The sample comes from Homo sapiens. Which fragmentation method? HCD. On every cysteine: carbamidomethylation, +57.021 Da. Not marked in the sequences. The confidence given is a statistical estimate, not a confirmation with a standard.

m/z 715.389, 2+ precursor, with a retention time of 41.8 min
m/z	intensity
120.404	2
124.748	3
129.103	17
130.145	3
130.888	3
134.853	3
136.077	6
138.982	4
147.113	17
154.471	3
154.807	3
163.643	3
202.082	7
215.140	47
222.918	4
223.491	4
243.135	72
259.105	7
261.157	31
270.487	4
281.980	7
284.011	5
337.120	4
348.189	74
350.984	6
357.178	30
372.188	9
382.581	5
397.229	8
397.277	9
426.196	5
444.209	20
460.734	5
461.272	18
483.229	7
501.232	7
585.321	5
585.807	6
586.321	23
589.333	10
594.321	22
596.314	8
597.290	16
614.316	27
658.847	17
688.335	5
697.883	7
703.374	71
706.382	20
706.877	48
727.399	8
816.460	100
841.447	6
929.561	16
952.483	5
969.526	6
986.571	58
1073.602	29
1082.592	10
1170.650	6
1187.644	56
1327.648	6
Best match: LENSGILNQISNK
Confidence: almost certain, 99%
Calculated mass: 1428.7573 Da; Explained intensity: 85%; Backbone bonds with an ion: 12 of 12; Source protein: Uncharacterized protein C5orf34 (C5orf34, Q96MH7); Species: Homo sapiens; Measured neutral mass: 1428.763 Da; Order not fixed by the main ion series: none
Ion assignments: 147.113 y1; 261.157 y2; 348.189 y3; 461.272 y4; 589.333 y5; 703.374 y6; 816.460 y7; 986.571 y9; 1073.602 y10; 1187.644 y11; 594.321 y11^2; 658.847 y12^2; 243.135 b2; 357.178 b3; 444.209 b4; 501.232 b5; 614.316 b6; 727.399 b7; 841.447 b8; 1082.592 b10; 129.103 y1-H2O; 585.321 y11-H2O^2; 585.807 y11-NH3^2; 426.196 b4-H2O; 597.290 b6-NH3; 952.483 b9-NH3; 215.140 a2; 586.321 a6; 706.382 parent-H2O^2; 706.877 parent-NH3^2; 202.082 int NS; 259.105 int NSG; 372.188 int NSGI